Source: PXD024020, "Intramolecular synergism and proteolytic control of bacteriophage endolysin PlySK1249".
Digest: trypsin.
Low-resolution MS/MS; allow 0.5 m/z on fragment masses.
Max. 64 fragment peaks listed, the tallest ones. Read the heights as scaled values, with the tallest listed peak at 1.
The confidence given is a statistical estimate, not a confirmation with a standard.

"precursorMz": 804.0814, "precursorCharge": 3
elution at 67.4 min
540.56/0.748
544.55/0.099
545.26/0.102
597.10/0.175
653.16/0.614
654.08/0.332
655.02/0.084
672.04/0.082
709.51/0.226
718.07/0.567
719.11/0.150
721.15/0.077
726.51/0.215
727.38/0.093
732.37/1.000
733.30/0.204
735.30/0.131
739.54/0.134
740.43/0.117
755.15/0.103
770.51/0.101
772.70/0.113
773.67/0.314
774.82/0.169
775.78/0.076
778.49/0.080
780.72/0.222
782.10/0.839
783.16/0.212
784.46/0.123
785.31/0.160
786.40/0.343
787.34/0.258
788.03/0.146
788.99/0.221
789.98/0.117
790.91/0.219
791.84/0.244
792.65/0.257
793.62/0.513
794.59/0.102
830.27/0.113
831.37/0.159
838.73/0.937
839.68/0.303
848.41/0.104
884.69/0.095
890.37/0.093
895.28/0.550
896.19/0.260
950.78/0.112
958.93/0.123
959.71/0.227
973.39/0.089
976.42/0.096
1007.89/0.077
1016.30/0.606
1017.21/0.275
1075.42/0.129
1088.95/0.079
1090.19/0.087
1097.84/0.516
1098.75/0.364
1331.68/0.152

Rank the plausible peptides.
SEYNQLLQQNLPVLHIEESR, 99%

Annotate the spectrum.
{"y18+++": 732.37, "y14++": 838.73, "y13++": 782.10, "y9++": 540.56, "y17++": 1016.30, "y12++": 718.07, "y15++": 895.28, "y18++": 1097.84, "y10++ or y15+++": 597.10, "b7-NH3+": 831.37, "b11+": 1331.68, "b6+": 735.30, "b18++": 1075.42, "y16++": 958.93, "b7+": 848.41, "y6+": 770.51, "b8+": 976.42, "y17-NH3++": 1007.89}

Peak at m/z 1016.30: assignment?
m/z 1016.30 is due to y17++, that is, the last 17 residues (NQLLQQNLPVLHIEESR), charge 2+.